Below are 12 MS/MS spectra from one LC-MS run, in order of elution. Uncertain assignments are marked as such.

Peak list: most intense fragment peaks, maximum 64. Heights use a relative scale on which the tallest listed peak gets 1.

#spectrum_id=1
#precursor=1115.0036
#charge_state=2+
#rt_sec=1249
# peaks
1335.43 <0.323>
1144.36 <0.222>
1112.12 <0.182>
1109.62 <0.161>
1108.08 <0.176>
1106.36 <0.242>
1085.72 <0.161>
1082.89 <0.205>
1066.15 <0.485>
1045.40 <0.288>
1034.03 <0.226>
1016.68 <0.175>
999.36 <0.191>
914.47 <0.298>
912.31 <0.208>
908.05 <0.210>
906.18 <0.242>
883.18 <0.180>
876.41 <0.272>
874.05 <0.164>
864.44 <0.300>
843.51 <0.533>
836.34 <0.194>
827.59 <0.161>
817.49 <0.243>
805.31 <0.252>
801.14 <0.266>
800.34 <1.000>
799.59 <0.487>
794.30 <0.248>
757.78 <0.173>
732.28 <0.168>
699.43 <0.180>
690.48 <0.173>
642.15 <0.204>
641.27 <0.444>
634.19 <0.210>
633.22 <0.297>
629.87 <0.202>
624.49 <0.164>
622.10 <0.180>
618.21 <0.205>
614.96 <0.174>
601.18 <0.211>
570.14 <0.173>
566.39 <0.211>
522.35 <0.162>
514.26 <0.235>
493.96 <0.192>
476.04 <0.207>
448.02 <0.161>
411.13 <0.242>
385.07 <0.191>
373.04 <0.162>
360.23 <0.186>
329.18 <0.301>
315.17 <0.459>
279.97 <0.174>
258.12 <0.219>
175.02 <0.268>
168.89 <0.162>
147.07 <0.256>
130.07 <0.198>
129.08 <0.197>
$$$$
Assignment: MC(cam)SDLSTVNESVSSVGSSSPAK
Estimated confidence: high, 90%
Close rivals: -
PTMs: carbamidomethylation on C2; Precursor mass error: -0.5 ppm; Share of listed intensity explained: 19%; Backbone bonds with an ion: 7 of 21; Order not fixed by the main ion series: M1-D4, L5-V8, N9-V12, G16-S19, P20-A21
Ion assignments: y1 (147.07); y3 (315.17); y7 (633.22); y8 (732.28); y10 (906.18); y14 (1335.43); b4 (493.96); y1-H2O (129.08); y1-NH3 (130.07); y4-NH3 (385.07); b4-H2O (476.04); b8-H2O (876.41)

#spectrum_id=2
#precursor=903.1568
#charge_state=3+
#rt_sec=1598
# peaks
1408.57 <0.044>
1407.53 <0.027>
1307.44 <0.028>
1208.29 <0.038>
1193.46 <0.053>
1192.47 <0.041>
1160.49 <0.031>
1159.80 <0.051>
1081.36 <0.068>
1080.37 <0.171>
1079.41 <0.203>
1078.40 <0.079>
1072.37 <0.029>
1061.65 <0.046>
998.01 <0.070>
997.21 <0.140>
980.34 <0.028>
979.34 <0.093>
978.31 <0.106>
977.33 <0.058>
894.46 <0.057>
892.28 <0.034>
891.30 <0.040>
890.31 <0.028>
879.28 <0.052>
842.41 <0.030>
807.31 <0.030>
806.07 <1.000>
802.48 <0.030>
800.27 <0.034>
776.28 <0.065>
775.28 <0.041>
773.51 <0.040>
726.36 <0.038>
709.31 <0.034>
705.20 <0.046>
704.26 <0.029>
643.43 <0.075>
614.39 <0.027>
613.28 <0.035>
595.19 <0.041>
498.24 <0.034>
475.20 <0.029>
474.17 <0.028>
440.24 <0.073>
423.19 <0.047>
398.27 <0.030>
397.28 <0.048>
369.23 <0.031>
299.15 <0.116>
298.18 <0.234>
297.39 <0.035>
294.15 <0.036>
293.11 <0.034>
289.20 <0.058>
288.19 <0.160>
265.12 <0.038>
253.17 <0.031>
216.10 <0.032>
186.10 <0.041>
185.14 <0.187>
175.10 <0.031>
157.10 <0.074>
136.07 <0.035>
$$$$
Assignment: YEPPVEPVNGIVQPPVIPPAERPGR
Estimated confidence: high, 90%
Close rivals: -
PTMs: none; Precursor mass error: -0.3 ppm; Share of listed intensity explained: 33%; Backbone bonds with an ion: 6 of 24; Order not fixed by the main ion series: Y1-E2, P4-V5, P7-Q13, P14-G24
Ion assignments: y1 (175.10); y12²⁺ (643.43); y19²⁺ (997.21); y20²⁺ (1061.65); y22²⁺ (1159.80); y23²⁺ (1208.29); y23³⁺ (806.07); b2 (293.11); y1-H2O (157.10); a2 (265.12)

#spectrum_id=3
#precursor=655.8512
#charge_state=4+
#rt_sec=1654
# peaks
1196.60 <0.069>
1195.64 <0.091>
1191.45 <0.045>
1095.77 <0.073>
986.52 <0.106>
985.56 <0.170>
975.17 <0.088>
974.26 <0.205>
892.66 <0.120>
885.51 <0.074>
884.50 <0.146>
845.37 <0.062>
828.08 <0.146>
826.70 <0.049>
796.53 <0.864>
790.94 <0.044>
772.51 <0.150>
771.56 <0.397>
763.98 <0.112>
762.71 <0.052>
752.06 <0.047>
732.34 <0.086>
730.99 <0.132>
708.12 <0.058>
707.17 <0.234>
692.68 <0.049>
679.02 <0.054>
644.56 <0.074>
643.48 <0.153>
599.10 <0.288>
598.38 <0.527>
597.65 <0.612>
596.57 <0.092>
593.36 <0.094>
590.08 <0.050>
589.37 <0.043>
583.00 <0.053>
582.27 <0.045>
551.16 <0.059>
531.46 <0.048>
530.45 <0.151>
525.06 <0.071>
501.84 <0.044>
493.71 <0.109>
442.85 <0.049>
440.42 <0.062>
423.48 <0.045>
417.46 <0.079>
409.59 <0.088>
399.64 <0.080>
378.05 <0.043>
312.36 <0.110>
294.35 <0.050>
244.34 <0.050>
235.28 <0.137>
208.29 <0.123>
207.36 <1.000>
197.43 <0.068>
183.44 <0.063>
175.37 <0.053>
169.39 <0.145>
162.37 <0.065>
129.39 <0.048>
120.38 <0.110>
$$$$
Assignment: SFPVDKYEIEGC(cam)PLTLQILNKR
Estimated confidence: very high, 99%
Close rivals: -
PTMs: carbamidomethylation on C12; Precursor mass error: +1.0 ppm; Share of listed intensity explained: 65%; Backbone bonds with an ion: 16 of 21; Order not fixed by the main ion series: D5-K6, I9-E10, G11-C12, P13-L14, N20-K21
Ion assignments: y1 (175.37); y3 (417.46); y4 (530.45); y5 (643.48); y6 (771.56); y7 (884.50); y7²⁺ (442.85); y8 (985.56); y8²⁺ (493.71); y10 (1195.64); y10²⁺ (598.38); y12²⁺ (707.17); y14²⁺ (828.08); y15²⁺ (892.66); y16²⁺ (974.26); y18²⁺ (1095.77); y18³⁺ (730.99); y19³⁺ (763.98); y20³⁺ (796.53); y21³⁺ (845.37); b2 (235.28); a2 (207.36); imm. F (120.38); y4 iso1 (531.46); y5 iso1 (644.56); y6 iso1 (772.51); y7 iso1 (885.51); y8 iso1 (986.52); y10 iso1 (1196.60)

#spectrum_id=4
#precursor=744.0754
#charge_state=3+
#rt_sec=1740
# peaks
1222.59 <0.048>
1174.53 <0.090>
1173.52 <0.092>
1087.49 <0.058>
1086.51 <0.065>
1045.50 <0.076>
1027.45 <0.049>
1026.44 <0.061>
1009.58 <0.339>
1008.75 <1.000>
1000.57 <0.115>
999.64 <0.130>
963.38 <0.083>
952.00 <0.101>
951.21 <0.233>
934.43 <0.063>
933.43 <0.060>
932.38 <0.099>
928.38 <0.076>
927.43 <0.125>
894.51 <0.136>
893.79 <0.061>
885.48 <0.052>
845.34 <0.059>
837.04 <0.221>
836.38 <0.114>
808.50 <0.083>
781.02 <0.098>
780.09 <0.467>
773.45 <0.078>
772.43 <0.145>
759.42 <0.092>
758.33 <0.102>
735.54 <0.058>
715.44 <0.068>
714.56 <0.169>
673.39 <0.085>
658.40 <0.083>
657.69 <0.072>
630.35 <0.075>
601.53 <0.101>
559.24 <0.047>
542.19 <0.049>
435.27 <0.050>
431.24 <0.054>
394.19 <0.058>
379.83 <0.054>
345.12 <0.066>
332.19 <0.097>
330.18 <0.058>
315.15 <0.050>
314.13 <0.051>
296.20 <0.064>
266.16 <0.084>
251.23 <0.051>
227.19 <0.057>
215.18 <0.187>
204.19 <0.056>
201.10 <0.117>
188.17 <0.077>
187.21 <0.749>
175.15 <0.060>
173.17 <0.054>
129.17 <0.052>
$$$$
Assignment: MAAAGVTAKAGGGTSAAAASLIRAR
Estimated confidence: moderate, 75%
Close rivals: C(cam)AILTAPSLQSM(ox)RSRPRIR via the M+1 peak (very low, 10%)
Ion assignments (top candidate): y10 (999.64); y11 (1086.51); b4 (345.12); b8 (673.39); b19²⁺ (758.33)

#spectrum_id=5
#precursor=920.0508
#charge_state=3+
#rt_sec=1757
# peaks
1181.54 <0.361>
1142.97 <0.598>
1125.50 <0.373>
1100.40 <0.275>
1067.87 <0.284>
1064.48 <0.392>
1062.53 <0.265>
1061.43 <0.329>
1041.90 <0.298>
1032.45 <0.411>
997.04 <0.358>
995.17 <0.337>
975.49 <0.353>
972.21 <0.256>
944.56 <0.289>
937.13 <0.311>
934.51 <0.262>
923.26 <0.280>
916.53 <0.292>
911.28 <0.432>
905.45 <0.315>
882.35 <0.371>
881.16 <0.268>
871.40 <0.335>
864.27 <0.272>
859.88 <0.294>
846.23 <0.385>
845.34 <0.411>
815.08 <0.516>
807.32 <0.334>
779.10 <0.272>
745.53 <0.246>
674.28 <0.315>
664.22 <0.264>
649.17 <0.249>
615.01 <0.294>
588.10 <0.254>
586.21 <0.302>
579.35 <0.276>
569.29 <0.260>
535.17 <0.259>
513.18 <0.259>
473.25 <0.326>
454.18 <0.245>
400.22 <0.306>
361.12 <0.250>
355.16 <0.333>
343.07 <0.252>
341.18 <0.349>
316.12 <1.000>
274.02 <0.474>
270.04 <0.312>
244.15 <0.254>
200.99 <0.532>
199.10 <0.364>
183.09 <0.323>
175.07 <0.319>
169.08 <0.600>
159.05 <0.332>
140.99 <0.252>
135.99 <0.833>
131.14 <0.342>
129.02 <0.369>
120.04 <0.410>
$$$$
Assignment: LC(cam)SLYENDC(cam)IFDKFEC(cam)C(cam)WNGK
Estimated confidence: very high, 99%
Close rivals: -
PTMs: carbamidomethylation on C2, carbamidomethylation on C9, carbamidomethylation on C16 and carbamidomethylation on C17; Precursor mass error: -0.9 ppm; Share of listed intensity explained: 24%; Backbone bonds with an ion: 9 of 20; Order not fixed by the main ion series: L1-C2, N7-D8, C9-D12, F14-C16, C17-K21
Ion assignments: y5 (664.22); y8 (1100.40); y9²⁺ (615.01); y13²⁺ (882.35); y15²⁺ (997.04); y16²⁺ (1061.43); y17²⁺ (1142.97); b2 (274.02); b3 (361.12); y1-H2O (129.02); b3-H2O (343.07); imm. F (120.04); imm. Y (135.99); imm. W (159.05)

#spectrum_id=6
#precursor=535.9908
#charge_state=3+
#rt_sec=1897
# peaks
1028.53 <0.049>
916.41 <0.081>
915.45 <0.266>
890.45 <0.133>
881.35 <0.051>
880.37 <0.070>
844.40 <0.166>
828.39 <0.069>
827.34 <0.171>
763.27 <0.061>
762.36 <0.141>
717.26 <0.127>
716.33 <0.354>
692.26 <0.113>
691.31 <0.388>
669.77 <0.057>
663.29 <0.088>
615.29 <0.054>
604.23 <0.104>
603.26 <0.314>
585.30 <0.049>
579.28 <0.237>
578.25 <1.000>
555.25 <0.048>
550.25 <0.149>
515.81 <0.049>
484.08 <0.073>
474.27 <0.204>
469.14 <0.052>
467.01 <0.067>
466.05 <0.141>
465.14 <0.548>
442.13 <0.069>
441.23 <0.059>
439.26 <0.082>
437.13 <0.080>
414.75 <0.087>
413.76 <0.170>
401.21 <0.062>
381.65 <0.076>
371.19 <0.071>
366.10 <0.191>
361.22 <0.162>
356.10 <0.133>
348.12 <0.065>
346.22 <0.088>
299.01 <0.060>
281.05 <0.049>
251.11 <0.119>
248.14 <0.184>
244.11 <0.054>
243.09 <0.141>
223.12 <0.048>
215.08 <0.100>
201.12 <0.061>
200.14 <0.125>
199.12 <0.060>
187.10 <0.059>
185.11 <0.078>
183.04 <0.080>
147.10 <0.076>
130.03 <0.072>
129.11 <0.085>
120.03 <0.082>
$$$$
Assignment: HLDVIIAQIEIITK
Estimated confidence: very high, 99%
Close rivals: -
PTMs: none; Precursor mass error: +0.3 ppm; Share of listed intensity explained: 71%; Backbone bonds with an ion: 12 of 13; Order not fixed by the main ion series: H1-L2
Ion assignments: y1 (147.10); y2 (248.14); y3 (361.22); y4 (474.27); y5 (603.26); y6 (716.33); y7 (844.40); y8 (915.45); y9 (1028.53); b2 (251.11); b3 (366.10); b4 (465.14); b5 (578.25); b6 (691.31); b6²⁺ (346.22); b7 (762.36); b7²⁺ (381.65); b8 (890.45); y1-H2O (129.11); y5-H2O (585.30); y7-H2O²⁺ (413.76); b3-H2O (348.12); a2 (223.12); a5 (550.25); a6 (663.29); b4 iso1 (466.05); b5 iso1 (579.28); y5 iso1 (604.23); b6 iso1 (692.26); y6 iso1 (717.26); b7 iso1 (763.27); y8 iso1 (916.41)

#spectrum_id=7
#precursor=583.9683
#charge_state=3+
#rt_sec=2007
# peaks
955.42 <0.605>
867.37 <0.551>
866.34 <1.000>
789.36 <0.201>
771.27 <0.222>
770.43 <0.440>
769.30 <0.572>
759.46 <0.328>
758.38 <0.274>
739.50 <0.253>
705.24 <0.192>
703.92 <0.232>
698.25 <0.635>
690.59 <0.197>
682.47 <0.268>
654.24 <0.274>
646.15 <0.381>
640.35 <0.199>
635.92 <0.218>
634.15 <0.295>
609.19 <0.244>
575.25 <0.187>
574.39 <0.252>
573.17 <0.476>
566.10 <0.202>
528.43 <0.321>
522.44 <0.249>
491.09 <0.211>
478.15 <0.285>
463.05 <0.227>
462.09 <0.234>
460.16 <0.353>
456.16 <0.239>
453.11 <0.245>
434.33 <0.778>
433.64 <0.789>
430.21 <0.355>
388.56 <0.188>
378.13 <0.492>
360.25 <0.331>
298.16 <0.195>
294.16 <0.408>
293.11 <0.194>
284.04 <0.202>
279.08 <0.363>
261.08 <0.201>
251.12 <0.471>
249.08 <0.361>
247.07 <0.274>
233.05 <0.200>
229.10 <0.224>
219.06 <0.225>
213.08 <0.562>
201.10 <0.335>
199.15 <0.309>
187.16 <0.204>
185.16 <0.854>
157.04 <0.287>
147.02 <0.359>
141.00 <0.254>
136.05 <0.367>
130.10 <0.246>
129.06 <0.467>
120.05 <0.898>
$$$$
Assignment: MFVLYETPAGYAIFK
Estimated confidence: very high, 99%
Close rivals: -
PTMs: none; Precursor mass error: -1.0 ppm; Share of listed intensity explained: 37%; Backbone bonds with an ion: 9 of 14; Order not fixed by the main ion series: M1-F2, L4-Y5, E6-T7, G10-Y11, A12-I13
Ion assignments: y1 (147.02); y2 (294.16); y4 (478.15); y6 (698.25); y7 (769.30); y8 (866.34); y8²⁺ (433.64); b2 (279.08); b3 (378.13); b5 (654.24); y1-H2O (129.06); b2-H2O (261.08); a2 (251.12); b4 or b8²⁺ (491.09); imm. F (120.05); imm. Y (136.05); y8 iso1 (867.37)

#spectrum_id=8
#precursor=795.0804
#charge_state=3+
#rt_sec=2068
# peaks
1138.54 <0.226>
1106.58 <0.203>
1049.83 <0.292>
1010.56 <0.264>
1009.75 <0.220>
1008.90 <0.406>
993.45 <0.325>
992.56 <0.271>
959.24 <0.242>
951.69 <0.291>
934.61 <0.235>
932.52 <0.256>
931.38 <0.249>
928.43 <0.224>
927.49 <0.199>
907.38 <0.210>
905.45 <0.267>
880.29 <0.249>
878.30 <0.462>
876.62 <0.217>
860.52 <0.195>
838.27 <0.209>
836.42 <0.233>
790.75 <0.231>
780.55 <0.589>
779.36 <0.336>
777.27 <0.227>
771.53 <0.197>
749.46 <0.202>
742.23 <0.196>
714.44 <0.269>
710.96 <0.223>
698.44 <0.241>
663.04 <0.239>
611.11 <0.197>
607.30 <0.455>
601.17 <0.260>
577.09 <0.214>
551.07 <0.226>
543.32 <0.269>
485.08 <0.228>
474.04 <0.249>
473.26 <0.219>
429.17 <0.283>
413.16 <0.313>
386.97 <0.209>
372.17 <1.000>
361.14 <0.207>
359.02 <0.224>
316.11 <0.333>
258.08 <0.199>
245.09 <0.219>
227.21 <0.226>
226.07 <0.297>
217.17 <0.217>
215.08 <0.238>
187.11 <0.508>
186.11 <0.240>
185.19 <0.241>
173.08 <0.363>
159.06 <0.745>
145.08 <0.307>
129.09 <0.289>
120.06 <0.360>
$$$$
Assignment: SVEILSSLVLQTTM(ox)GC(cam)YLPQK
Estimated confidence: high, 90%
Close rivals: -
PTMs: oxidation on M14 and carbamidomethylation on C16; Precursor mass error: +0.8 ppm; Share of listed intensity explained: 25%; Backbone bonds with an ion: 7 of 20; Order not fixed by the main ion series: S1-V2, L5-S6, S7-V9, L10-Y17, P19-K21
Ion assignments: y3 (372.17); y4 (485.08); y15²⁺ (878.30); b2 (187.11); b3 (316.11); b4 (429.17); b9 (928.43); y1-H2O (129.09); y2-NH3 (258.08); b15-H2O²⁺ (779.36); a2 (159.06)

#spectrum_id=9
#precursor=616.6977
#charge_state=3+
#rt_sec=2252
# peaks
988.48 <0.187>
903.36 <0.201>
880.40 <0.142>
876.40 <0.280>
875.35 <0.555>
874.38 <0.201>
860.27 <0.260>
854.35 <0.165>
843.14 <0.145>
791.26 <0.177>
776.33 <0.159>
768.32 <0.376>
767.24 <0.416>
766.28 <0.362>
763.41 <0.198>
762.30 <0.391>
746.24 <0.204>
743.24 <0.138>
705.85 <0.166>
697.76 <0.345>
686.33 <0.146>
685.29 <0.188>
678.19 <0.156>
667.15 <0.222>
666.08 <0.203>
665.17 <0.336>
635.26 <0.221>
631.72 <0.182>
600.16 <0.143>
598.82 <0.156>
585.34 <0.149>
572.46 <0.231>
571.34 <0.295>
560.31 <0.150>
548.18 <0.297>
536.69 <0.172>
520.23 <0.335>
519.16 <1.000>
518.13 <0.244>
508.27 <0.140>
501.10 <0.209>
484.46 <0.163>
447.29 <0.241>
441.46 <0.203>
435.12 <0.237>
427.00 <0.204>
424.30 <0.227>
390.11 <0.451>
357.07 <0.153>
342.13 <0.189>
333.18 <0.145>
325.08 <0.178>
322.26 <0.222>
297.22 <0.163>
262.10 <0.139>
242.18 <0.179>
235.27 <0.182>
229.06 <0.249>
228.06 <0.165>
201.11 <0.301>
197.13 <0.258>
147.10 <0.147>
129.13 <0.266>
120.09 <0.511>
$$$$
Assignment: VELLPHVINVVSM(ox)LLR
Estimated confidence: high, 90%
Close rivals: -
PTMs: oxidation on M13; Precursor mass error: +0.5 ppm; Share of listed intensity explained: 15%; Backbone bonds with an ion: 7 of 15; Order not fixed by the main ion series: P5-N9, M13-R16
Ion assignments: y4 (548.18); y5 (635.26); y12²⁺ (697.76); y15²⁺ (875.35); b2 (229.06); b3 (342.13); b9²⁺ (508.27); a2 (201.11)

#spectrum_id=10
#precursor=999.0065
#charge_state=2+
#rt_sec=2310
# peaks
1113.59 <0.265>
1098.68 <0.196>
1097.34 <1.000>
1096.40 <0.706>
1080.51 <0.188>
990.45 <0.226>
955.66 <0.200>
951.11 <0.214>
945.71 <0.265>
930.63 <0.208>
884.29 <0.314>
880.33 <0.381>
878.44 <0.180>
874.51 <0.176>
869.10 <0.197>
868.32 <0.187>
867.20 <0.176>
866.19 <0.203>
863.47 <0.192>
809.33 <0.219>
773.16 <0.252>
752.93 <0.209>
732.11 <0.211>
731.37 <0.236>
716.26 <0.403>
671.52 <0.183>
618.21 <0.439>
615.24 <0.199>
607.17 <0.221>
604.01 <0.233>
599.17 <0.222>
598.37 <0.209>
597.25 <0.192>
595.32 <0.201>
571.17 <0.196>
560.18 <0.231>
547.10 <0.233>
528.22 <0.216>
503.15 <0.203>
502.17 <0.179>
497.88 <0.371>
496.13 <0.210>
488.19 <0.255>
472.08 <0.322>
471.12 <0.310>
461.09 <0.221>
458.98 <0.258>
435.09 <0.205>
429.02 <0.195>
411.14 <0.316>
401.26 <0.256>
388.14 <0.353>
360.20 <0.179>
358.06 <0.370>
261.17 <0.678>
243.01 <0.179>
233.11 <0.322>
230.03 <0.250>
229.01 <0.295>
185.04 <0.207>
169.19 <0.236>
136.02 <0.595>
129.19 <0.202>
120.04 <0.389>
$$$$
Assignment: FIVEELGIPMSWVDYAK
Estimated confidence: very high, 99%
Close rivals: -
PTMs: none; Precursor mass error: -1.6 ppm; Share of listed intensity explained: 27%; Backbone bonds with an ion: 8 of 16; Order not fixed by the main ion series: F1-I2, G7-I8, P9-M10, S11-W12, D14-K17
Ion assignments: y4 (496.13); y5 (595.32); y7 (868.32); y9 (1096.40); y15²⁺ (869.10); b2 (261.17); b3 (360.20); b5 (618.21); b6 (731.37); b2-H2O (243.01); b4-H2O (471.12); a2 (233.11); a4 (461.09); imm. Y (136.02)

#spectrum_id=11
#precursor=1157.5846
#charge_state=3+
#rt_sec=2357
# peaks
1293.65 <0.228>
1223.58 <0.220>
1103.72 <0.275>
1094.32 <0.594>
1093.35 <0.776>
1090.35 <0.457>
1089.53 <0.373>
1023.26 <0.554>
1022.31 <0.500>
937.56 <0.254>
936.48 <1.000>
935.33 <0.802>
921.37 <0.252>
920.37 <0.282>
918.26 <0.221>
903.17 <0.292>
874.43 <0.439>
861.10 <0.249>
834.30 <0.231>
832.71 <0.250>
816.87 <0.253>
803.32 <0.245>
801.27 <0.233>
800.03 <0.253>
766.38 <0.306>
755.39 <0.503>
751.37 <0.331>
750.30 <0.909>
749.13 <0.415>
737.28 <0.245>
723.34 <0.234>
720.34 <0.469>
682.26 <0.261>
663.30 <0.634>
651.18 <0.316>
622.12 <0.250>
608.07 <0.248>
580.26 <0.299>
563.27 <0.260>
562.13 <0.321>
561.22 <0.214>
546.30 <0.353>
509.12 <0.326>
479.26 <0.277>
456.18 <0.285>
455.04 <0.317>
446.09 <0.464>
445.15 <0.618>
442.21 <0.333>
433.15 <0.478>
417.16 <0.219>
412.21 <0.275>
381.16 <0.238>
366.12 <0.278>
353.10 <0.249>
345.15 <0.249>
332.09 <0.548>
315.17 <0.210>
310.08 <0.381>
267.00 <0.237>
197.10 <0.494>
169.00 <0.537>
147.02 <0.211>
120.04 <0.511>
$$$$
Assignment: FFALKPLEDFFTAAPVLAQAAEASGQSTESQAK
Estimated confidence: high, 90%
Close rivals: -
PTMs: none; Precursor mass error: -2.5 ppm; Share of listed intensity explained: 36%; Backbone bonds with an ion: 13 of 32; Order not fixed by the main ion series: F1-A3, K5-P6, L7-A14, P15-A20, A21-E22, G25-Q26, S30-A32
Ion assignments: y1 (147.02); y4 (433.15); y5 (562.13); y6 (663.30); y6²⁺ (332.09); y7 (750.30); y9 (935.33); y10 (1022.31); y11 (1093.35); b3 (366.12); b4 (479.26); b6²⁺ (353.10); b14²⁺ (800.03); b20²⁺ (1089.53); y9-NH3 (918.26); a2 (267.00); imm. F (120.04); y7 iso1 (751.37); y11 iso1 (1094.32)

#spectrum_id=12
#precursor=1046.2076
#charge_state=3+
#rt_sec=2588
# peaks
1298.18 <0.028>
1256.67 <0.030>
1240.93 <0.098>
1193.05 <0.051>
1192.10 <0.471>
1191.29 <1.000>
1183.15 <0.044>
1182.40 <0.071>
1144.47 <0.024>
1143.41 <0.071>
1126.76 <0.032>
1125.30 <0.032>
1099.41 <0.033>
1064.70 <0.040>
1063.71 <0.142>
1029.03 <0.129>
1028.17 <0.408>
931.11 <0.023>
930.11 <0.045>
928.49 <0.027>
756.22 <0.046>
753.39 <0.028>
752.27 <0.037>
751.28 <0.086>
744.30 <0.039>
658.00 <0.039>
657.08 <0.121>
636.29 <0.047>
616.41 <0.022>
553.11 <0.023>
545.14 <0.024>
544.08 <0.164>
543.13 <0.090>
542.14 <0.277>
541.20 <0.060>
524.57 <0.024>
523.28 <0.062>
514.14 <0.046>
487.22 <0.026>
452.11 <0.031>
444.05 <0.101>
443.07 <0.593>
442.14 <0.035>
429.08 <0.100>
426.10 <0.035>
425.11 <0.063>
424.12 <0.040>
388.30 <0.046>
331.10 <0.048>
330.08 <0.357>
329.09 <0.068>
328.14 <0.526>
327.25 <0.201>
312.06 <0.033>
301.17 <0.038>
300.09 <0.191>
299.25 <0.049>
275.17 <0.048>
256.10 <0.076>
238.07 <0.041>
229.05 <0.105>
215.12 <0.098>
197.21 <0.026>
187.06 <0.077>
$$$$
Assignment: (ac)-ADVDVDVPSAAPVLDGAMDINTALQEVLKK
Estimated confidence: very high, 99%
Close rivals: -
PTMs: acetylation on the N-terminus; Precursor mass error: +0.0 ppm; Share of listed intensity explained: 59%; Backbone bonds with an ion: 17 of 29; Order not fixed by the main ion series: A1-D2, P8-A10, P12-V13, L14-D19, I20-T22
Ion assignments: y2 (275.17); y3 (388.30); y4 (487.22); y5 (616.41); y6 (744.30); y7²⁺ (429.08); y8 (928.49); y11 (1256.67); y17²⁺ (930.11); y19²⁺ (1028.17); y20²⁺ (1063.71); y23²⁺ (1191.29); y24²⁺ (1240.93); y25²⁺ (1298.18); b2 (229.05); b3 (328.14); b4 (443.07); b5 (542.14); b6 (657.08); b7 (756.22); b4-H2O (425.11); a3 (300.09); b4 iso1 (444.05); b5 iso1 (543.13); b6 iso1 (658.00)

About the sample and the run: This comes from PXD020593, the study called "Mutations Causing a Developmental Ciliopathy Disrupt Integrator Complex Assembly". The study's record names Drosophila melanogaster and Homo sapiens. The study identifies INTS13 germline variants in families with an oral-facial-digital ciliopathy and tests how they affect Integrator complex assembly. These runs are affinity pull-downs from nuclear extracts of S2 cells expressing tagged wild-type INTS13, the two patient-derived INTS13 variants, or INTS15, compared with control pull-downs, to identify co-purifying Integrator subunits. Digestion of the proteins employed trypsin. What were the spectra measured on? Orbitrap Fusion. Fragments were measured at unit resolution, so match them within 0.5 m/z.